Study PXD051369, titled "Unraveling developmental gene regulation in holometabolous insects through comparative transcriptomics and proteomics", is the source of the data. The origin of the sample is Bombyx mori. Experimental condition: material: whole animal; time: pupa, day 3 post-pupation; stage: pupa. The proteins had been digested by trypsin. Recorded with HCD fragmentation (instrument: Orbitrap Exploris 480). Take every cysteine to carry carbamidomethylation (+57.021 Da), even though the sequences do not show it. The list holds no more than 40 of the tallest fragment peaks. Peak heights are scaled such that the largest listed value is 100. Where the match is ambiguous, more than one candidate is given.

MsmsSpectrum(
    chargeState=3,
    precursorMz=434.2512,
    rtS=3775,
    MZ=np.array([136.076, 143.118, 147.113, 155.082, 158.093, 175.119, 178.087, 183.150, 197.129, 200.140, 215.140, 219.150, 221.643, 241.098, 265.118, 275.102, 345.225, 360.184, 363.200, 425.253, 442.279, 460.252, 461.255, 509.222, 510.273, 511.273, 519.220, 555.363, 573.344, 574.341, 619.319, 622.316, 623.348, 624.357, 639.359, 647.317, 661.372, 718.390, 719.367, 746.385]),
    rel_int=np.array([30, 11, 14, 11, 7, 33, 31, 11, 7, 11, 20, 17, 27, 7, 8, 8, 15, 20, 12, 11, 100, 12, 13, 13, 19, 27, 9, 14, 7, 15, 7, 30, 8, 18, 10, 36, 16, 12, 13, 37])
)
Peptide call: KPGSGGYVLPGLR - fairly high, 90%
Modified residues: none
Monoisotopic mass: 1299.7299 Da
Precursor mass error: +1.4 ppm
Observed mass: 1299.732 Da
Residues whose order the peaks leave open: K1-Y7, G11-L12
Peak labels:
- 442.279: y4
- 746.385: b8
- 647.317: b7
- 175.119: y1
- 136.076: imm Y
- 221.643: y4 2+
- 345.225: y3
- 555.363: y5
- 718.390: a8
- 425.253: y4-NH3
- 155.082: int PG
- 519.220: int PGSGGY
- 619.319: a7
- 158.093: y1-NH3